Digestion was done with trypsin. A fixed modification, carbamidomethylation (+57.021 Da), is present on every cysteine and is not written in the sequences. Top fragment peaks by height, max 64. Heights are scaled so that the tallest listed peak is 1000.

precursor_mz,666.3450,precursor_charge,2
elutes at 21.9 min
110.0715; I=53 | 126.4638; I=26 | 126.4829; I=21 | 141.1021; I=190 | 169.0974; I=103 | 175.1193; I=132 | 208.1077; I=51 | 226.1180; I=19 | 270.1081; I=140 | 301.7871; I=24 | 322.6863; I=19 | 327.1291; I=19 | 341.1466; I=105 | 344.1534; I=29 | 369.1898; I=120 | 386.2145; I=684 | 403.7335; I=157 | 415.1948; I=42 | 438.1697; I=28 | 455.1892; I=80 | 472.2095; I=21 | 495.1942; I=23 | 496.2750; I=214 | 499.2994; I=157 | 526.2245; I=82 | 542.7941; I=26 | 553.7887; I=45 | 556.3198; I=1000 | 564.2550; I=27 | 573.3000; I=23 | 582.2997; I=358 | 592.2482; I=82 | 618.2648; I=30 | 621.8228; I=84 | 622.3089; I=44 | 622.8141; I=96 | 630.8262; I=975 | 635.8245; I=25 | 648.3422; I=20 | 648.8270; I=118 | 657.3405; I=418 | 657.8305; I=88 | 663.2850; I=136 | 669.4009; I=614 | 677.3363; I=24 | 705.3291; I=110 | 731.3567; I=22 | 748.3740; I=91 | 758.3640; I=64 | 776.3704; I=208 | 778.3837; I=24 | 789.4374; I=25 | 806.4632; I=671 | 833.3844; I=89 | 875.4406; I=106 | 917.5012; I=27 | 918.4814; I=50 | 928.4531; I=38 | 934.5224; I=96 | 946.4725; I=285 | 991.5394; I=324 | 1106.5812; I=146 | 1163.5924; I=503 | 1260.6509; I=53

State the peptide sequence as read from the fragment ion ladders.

The precursor is at m/z 666.3450, its charge is 2+, and its neutral mass is 1330.675 Da.

Start at 19.018 (water plus a proton) and follow the y series from the C-terminus:
y1 175.1193: +156.1015 = R
y3 386.2145: +211.0952 = a gap consistent with N + P
y4 499.2994: +113.0849 = L/I
y5 556.3198: +57.0204 = G
y6 669.4009: +113.0811 = L/I
y7 806.4632: +137.0623 = H
y8 934.5224: +128.0592 = Q
y9 991.5394: +57.0170 = G
y11 1163.5924: +172.0530 = a gap consistent with D + G
y12 1260.6509: +97.0585 = P
From the final y ion to the whole peptide (MH+): 71.03 = A

b series from the N-terminal end, starting value H+ (1.007):
b2 169.0974: +168.0901 = a gap consistent with A + P
b3 226.1180: +57.0206 = G
b4 341.1466: +115.0286 = D
b6 526.2245: +185.0779 = a gap consistent with A + N, or G + Q
b7 663.2850: +137.0605 = H
b8 776.3704: +113.0854 = L/I
b9 833.3844: +57.0140 = G
b10 946.4725: +113.0881 = L/I
Step from the last b ion to MH+ less water: 367.20 = a stretch of undetermined residues

Combined: APGDGQHLGL[211.0952]R. These steps give only the mass of each gap. L = Leu or Ile.

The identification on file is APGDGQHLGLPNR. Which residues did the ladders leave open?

211.0952 = PN (calculated 211.096)
Total: 1330.674 Da calculated, 1330.675 Da from the precursor.

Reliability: 99%
Annotated peaks: 175.1193 y1, 386.2145 y3, 499.2994 y4, 556.3198 y5, 669.4009 y6, 806.4632 y7, 403.7335 y7^2, 934.5224 y8, 991.5394 y9, 496.2750 y9^2, 553.7887 y10^2, 1163.5924 y11, 582.2997 y11^2, 1260.6509 y12, 630.8262 y12^2, 169.0974 b2, 226.1180 b3, 341.1466 b4, 526.2245 b6, 663.2850 b7, 776.3704 b8, 833.3844 b9, 946.4725 b10, 369.1898 y3-NH3, 789.4374 y7-NH3, 917.5012 y8-NH3, 573.3000 y11-H2O^2, 621.8228 y12-H2O^2, 622.3089 y12-NH3^2, 208.1077 b3-H2O, 758.3640 b8-H2O, 141.1021 a2, 748.3740 a8, 918.4814 a10, 657.3405 precursor-H2O^2, 657.8305 precursor-NH3^2, 270.1081 internal PGD, 327.1291 internal PGDG, 438.1697 internal DGQH, 455.1892 internal PGDGQ, 592.2482 internal PGDGQH, 110.0715 imm(H)